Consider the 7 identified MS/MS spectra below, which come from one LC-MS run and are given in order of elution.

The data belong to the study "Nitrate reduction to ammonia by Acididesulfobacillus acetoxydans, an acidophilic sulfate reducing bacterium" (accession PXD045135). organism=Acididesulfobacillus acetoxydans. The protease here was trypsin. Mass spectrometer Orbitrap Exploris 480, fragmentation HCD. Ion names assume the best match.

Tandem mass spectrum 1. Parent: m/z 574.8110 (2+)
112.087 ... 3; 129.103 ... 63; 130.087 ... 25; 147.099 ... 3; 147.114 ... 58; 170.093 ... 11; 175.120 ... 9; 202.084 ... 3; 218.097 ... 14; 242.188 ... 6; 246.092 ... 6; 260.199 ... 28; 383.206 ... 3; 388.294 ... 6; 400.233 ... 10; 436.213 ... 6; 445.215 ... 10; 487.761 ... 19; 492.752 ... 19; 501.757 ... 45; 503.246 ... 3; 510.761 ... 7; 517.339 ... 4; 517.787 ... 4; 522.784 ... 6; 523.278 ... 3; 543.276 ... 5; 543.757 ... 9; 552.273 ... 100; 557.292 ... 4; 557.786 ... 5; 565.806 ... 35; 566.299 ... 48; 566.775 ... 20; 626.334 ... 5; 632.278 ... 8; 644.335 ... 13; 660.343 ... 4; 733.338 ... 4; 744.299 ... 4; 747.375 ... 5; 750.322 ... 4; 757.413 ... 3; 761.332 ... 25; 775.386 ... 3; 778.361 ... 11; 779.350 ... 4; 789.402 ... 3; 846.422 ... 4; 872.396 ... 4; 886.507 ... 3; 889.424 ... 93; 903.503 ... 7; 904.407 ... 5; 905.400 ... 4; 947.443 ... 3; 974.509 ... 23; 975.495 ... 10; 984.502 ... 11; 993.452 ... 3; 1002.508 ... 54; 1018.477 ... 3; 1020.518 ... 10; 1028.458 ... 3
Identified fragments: y1 +K 147.11; y2 +I 260.20; y3 +K 388.29; y4 +E 517.34; y8++ 517.79; b2 +NM 246.09; b4 +TR 503.25; b5 +E 632.28; b6 +E 761.33; b7 +K 889.42; b7++ 445.22; b8 +I 1002.51; b8++ 501.76; y1-H2O 129.10; y1-NH3 130.09; y2-H2O 242.19; y7-NH3 886.51; b6-NH3 744.30; b7-NH3 872.40; b7-H2O++ 436.21; b8-H2O 984.50; b8-H2O++ 492.75; a2 218.10; a6 733.34; a8 974.51; precursor-H2O++ 565.81; precursor-NH3++ 566.30; imm(R-NH3) 112.09
Rank 1: NMTREEKIK
Confidence in the match: very high
Modified residues: none
Error: +4.8 ppm

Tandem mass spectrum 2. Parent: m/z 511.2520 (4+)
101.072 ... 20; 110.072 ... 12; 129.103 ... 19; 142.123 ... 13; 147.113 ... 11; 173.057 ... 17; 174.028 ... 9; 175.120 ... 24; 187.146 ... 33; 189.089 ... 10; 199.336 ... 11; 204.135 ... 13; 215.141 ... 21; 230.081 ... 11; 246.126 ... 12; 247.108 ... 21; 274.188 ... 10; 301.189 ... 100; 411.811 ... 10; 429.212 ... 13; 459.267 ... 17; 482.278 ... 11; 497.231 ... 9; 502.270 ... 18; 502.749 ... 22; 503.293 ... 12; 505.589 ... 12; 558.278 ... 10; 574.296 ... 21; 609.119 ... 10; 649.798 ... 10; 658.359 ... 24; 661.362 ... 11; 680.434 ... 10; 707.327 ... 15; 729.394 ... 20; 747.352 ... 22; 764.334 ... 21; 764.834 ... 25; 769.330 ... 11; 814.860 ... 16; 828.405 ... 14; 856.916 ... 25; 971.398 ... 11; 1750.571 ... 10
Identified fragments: y1 +K 147.11; y2 +G 204.14; y3 +P 301.19; y7 658.36; y8 +A 729.39; y18++ 828.41; y19++ +G 856.92; b2 +IT 215.14; y1-H2O 129.10; a2 187.15; internal-DGG 230.08; imm(Q) 101.07
Rank 1: ITDGGGGGRPDMAQAGGKDPGK
Confidence in the match: high
Modified residues: none
Error: +6.9 ppm

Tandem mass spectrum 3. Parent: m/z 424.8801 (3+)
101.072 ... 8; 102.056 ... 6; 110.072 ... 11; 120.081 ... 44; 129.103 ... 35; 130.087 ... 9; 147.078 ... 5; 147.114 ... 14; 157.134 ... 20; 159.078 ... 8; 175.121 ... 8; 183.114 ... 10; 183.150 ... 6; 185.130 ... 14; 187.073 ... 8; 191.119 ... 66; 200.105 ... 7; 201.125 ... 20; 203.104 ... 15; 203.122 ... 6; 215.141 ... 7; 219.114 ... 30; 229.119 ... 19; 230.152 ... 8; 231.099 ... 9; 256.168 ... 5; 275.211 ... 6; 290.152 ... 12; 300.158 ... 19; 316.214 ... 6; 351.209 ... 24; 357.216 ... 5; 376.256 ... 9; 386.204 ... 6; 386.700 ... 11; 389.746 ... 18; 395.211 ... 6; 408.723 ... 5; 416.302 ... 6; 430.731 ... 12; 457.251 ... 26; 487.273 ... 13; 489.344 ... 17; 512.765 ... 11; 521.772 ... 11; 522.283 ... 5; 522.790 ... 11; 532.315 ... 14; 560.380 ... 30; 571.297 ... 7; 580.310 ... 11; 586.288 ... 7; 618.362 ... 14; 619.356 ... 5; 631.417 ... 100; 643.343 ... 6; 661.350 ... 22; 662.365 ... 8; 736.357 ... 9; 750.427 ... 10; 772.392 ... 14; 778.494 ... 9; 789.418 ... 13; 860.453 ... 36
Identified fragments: y1 +R 175.12; y6++ 351.21; y7++ +D 408.72; y8++ +P 457.25; y9++ +E 521.77; y10++ +E 586.29; b2 +TE 231.10; y5-NH3 571.30; y9-H2O++ 512.77; a2 203.10; imm(E) 102.06
Rank 1: TEEPDLGEARR
Confidence in the match: high
Modified residues: none
Error: +6.2 ppm
Probable co-eluting peptide: AFAALTKK, 2+, precursor 425.26. Ions: y1 147.11; b2 219.11; y2 275.21; b3 290.15; y3 376.26; y4 489.34; y5 560.38; y6 631.42; y7 778.49

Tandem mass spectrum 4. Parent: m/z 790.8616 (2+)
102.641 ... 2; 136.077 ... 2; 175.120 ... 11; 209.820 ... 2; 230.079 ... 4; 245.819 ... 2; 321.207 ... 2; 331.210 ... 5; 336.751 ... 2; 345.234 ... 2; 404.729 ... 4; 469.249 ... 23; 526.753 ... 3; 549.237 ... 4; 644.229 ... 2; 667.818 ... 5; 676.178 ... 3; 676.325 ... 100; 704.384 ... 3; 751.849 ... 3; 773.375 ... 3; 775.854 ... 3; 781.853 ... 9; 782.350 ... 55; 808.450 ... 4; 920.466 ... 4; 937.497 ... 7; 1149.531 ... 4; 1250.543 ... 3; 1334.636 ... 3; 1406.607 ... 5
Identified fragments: y1 +R 175.12; y3 +GV 331.21; y7 808.45; y7++ 404.73; y8 +E 937.50; y8++ 469.25; y9++ +D 526.75; y12++ +GQN 676.33; b2 +ND 230.08; b6 644.23; b13 1406.61; y6-NH3 704.38; y8-NH3 920.47; y10-NH3 1149.53; y12-NH3 1334.64; y12-NH3++ 667.82; precursor-H2O++ 781.85; precursor-NH3++ 782.35
Rank 1: NDGQNDESSFRGVR
Confidence in the match: high
Modified residues: none
Error: +7.0 ppm

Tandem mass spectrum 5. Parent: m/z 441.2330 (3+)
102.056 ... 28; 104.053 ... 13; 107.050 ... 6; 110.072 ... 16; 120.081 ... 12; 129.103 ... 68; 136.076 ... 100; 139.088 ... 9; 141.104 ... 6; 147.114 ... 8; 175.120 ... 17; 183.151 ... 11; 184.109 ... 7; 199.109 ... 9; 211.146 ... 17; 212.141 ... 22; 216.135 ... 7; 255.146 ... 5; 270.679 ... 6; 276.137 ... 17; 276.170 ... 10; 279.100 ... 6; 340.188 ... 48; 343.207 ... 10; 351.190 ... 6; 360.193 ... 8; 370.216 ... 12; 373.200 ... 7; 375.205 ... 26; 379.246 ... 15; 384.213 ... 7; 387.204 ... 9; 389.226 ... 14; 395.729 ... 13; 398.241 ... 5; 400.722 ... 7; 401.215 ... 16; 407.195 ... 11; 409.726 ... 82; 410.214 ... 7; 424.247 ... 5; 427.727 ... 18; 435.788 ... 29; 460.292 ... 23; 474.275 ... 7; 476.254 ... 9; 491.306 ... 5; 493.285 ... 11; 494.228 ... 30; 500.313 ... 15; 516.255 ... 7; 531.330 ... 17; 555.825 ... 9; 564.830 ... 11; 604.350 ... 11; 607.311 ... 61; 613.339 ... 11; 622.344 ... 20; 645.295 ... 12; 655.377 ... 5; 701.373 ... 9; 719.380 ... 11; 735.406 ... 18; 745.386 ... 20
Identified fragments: y1 +R 175.12; y2 +T 276.17; y4 +AI 460.29; y5 +A 531.33; b4-NH3 516.26; b5-NH3 645.30; imm(E) 102.06; imm(F) 120.08
Rank 1: QEKFEEAAITR
Confidence in the match: high
Modified residues: none
Error: +7.4 ppm

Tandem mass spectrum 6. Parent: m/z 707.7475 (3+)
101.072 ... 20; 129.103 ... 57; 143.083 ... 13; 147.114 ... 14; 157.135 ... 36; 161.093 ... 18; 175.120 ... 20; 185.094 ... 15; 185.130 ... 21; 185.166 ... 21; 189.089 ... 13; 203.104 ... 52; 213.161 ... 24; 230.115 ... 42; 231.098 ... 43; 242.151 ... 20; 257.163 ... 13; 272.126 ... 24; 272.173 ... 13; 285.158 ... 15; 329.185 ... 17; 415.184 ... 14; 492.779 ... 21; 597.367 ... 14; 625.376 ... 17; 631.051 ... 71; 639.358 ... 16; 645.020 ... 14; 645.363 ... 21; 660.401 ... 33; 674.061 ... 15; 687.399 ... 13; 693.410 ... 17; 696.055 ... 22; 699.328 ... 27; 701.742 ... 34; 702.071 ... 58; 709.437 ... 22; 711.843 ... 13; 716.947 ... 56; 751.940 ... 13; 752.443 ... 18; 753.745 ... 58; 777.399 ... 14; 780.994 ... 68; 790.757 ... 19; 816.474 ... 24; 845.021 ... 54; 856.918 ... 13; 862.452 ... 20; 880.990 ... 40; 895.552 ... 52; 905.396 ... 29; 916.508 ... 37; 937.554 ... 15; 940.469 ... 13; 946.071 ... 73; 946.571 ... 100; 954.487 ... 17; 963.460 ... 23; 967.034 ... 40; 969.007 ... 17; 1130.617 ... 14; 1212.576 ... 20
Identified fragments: y1 +R 175.12; y6 709.44; y11++ 660.40; y12++ +L 716.95; y13++ +K 780.99; y14++ +Q 845.02; y15++ +T 895.55; y15+++ 597.37; y16++ +T 946.07; y16+++ 631.05; y17+++ +E 674.06; b2 +TE 231.10; y16-NH3++ 937.55; b4-H2O 415.18; a2 203.10; precursor-H2O+++ 701.74; precursor-NH3+++ 702.07; imm(Q) 101.07; y16++ iso1 946.57
Rank 1: TETTQKLNNIRIPPQVLR
Confidence in the match: high
Modified residues: none
Error: +6.6 ppm

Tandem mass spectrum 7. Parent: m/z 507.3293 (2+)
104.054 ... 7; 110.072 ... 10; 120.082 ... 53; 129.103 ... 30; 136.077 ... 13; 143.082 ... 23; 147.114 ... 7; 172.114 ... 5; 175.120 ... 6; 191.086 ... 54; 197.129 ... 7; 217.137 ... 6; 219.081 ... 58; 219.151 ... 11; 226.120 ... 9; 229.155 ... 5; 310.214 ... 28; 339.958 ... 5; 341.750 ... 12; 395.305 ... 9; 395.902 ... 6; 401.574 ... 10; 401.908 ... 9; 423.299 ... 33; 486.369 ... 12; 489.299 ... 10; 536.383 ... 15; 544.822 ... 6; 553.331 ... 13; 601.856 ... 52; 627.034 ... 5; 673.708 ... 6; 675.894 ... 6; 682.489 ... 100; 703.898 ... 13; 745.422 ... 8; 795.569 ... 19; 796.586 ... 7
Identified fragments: y1 +K 147.11; y4 +LLI 486.37; y6 +PV 682.49; y6++ 341.75; y7 +I 795.57; b2 +SM 219.08; y1-H2O 129.10; a2 191.09; internal-IPV 310.21; internal-IPVL 423.30; internal-PVLLI 536.38; imm(M) 104.05
Rank 1: SMIPVLLIK
Confidence in the match: very high
Modified residues: none
Error: +8.4 ppm